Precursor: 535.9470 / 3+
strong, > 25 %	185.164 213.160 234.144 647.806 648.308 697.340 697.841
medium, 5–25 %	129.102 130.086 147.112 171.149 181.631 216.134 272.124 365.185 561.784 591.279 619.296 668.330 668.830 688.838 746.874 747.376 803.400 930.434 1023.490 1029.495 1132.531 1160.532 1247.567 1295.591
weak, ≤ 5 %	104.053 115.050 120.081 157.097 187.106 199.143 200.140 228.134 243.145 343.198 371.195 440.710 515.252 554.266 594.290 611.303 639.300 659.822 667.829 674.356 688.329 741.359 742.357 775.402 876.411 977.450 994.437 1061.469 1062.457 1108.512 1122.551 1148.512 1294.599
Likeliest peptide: LVVGDVFREPEMSK
Est. probability: 0.99
Mods: none; Mass error: -2.5 ppm; Explained intensity: 78%; Backbone bonds with an ion: 10 of 13; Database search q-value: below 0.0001; Precursor neutral mass: 1604.819 Da
Annotation: immonium M (104.053), immonium F (120.081), y1-H2O (129.102), y1-NH3 (130.086), y1 (147.112), VG internal (157.097), VV-CO internal (171.149), a2 (185.164), VV internal (199.143), b2 (213.160), y2-H2O (216.134), y2 (234.144), VGD internal (272.124), y3 (365.185), VVGD internal (371.195), y9++ (561.784), y5 (591.279), y10++ (619.296), y11++ (647.806), y11++ M+1 (648.308), y12-H2O++ (688.329), y12++ (697.340), y12++ M+1 (697.841), y13++ (746.874), y13++ M+1 (747.376), y8 (1023.490), y9 (1122.551), y11 (1294.599), y11 M+1 (1295.591)

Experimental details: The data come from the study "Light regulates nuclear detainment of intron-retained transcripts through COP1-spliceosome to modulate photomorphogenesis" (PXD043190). In terms of species, the sample is from Arabidopsis thaliana. Experimental condition: genotype: DCS2 overexpression (YFP tag); treatment: immunoprecipitation bait DCS2 (YFP tag). Proteins were digested with trypsin. Fragmentation was carried out by HCD, with Orbitrap Fusion as the instrument.